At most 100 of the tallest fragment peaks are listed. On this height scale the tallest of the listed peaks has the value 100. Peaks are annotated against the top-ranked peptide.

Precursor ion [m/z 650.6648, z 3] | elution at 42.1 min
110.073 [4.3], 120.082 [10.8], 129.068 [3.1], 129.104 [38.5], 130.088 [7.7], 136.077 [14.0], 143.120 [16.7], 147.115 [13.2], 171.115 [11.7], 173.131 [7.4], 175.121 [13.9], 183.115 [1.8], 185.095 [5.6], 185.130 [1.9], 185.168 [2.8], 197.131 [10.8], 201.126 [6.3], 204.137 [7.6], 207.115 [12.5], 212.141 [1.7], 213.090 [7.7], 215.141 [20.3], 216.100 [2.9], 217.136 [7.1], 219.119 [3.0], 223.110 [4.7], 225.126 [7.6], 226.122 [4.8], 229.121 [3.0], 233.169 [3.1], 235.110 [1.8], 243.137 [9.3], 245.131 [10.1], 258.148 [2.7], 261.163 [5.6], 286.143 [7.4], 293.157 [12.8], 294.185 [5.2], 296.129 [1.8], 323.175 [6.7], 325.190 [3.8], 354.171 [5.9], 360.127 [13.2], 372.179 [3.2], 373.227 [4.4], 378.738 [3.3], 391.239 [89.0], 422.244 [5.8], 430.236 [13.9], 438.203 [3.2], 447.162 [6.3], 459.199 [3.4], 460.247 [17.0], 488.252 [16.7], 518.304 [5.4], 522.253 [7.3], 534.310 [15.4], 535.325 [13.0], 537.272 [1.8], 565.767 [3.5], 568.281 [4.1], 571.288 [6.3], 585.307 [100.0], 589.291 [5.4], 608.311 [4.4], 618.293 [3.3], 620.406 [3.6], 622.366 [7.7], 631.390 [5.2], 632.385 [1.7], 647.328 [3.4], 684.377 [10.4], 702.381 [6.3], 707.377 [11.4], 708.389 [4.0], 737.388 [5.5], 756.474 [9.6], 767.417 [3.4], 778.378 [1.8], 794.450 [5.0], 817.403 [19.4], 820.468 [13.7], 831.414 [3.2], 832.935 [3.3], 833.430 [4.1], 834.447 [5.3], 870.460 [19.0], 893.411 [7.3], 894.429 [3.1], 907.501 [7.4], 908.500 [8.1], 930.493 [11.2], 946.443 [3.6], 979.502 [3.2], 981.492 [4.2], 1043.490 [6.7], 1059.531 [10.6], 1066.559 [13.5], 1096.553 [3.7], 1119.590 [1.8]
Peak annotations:
143.12: a2+
171.12: b2+
175.12: y1+
258.15: a3+
286.14: b3+
293.16: y5++
294.19: int. VPP
323.18: int. PPQ
325.19: int. PQV
360.13: int. PDM[+15.9949]
422.24: int. PPQV
438.20: int. DPPQ
447.16: int. SPDM[+15.9949]
459.20: int. PDM[+15.9949]V
488.25: y4+
522.25: y9++
565.77: y10++
568.28: y5-NH3+
585.31: y5+
608.31: b6+
622.37: int. PPQVLS
684.38: y6+
707.38: b7+
767.42: y7-CH4SO+
820.47: b8+
831.41: y7+
832.94: y15++
833.43: y15++ M+1
907.50: b9+
908.50: b9+ M+1
946.44: y8+
979.50: y9-CH4SO+
1043.49: y9+
1119.59: b11+
Likeliest peptide: GIDPPQVLSPDM[+15.9949]VPPSER, almost certain
Modified residues: oxidation on M12 | Chemical formula: C84H136N22O29S | Calculated mass: 1948.9564 Da | Precursor mass error: +8.3 ppm | Explained intensity: 37% | Species: Homo sapiens | Observed mass: 1948.973 Da | Stretches of unproven order: G1-I2, P4-Q6, P15-E17

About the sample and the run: Biological source: Homo sapiens. Proteins were digested with trypsin. Fragmentation was carried out by HCD.